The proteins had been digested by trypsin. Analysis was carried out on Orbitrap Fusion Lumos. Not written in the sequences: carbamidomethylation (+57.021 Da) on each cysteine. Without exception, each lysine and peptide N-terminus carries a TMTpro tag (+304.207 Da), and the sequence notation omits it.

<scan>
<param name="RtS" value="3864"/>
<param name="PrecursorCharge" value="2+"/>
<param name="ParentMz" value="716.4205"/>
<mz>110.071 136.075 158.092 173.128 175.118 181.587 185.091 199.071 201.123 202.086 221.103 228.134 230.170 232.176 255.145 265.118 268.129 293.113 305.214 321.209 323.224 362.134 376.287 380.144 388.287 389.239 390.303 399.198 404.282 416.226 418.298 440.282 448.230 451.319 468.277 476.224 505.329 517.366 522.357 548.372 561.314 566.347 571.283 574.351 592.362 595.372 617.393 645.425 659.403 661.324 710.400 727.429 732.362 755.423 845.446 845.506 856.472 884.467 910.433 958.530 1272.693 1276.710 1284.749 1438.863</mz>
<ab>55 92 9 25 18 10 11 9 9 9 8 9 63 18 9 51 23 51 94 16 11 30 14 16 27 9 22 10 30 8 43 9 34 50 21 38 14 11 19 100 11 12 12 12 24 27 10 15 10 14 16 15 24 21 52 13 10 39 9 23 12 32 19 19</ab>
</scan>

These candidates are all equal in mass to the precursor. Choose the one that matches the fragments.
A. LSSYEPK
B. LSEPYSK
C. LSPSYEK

Choose A, LSSYEPK. Matched b and y fragment ions: 7 for A, 3 for B and 3 for C.

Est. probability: 0.99
Peak annotations:
imm Y	136.075
intact tag	305.214
SYE-H2O internal	362.134
SYE internal	380.144
a1	390.303
b1	418.298
y1	451.319
b2	505.329
y2	548.372
b3-H2O	574.351
b3	592.362
y3-H2O	659.403
a4	727.429
b4	755.423
a5	856.472
b5	884.467